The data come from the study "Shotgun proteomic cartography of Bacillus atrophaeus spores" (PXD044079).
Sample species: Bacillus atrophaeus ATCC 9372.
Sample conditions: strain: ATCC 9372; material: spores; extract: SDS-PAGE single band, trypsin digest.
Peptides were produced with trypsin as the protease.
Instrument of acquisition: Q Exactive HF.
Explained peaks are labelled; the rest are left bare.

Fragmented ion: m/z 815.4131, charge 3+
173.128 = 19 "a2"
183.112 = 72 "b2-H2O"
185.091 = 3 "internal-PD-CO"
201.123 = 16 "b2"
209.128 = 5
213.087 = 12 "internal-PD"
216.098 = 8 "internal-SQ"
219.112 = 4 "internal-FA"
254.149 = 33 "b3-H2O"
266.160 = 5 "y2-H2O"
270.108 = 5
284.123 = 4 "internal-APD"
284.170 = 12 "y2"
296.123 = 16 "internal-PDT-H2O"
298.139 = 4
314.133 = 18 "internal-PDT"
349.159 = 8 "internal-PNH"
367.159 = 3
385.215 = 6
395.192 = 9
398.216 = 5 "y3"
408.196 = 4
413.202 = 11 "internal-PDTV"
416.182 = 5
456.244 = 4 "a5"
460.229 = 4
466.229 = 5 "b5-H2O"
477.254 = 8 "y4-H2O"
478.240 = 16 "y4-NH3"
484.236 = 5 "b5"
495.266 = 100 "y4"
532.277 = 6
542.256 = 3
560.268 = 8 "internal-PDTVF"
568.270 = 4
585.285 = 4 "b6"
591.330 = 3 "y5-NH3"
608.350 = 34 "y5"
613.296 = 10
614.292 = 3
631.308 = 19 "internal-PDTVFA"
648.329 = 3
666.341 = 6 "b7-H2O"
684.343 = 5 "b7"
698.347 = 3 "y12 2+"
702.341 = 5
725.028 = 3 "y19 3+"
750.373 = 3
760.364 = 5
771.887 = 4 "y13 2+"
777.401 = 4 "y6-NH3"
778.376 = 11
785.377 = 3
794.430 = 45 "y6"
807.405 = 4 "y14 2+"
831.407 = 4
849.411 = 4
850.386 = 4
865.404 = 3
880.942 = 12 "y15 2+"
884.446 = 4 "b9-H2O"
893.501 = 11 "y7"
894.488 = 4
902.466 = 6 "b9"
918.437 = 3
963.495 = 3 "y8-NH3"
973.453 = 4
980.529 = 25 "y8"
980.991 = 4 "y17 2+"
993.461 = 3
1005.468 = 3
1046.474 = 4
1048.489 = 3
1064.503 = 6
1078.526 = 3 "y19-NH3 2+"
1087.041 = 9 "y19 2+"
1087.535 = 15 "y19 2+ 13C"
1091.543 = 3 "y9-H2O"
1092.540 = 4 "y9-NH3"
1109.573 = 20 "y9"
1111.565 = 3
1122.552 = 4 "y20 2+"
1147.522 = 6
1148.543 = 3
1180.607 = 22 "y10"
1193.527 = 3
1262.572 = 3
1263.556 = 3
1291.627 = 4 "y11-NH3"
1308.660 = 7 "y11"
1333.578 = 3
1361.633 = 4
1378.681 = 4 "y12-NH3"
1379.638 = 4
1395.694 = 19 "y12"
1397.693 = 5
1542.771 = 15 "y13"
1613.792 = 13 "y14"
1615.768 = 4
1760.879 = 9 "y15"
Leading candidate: VTAPDTVFAFSQAESVWLPNHK
Conf.: 99%
Modified residues: none | Molecular formula: C113H166N28O33 | Monoisotopic mass: 2443.2172 Da | Precursor error: +0.1 ppm | Explained intensity: 80% | Backbone bonds with an ion: 18 of 21 | Observed mass: 2443.217 Da | Residues whose order the peaks leave open: V1-T2, P4-D5, H21-K22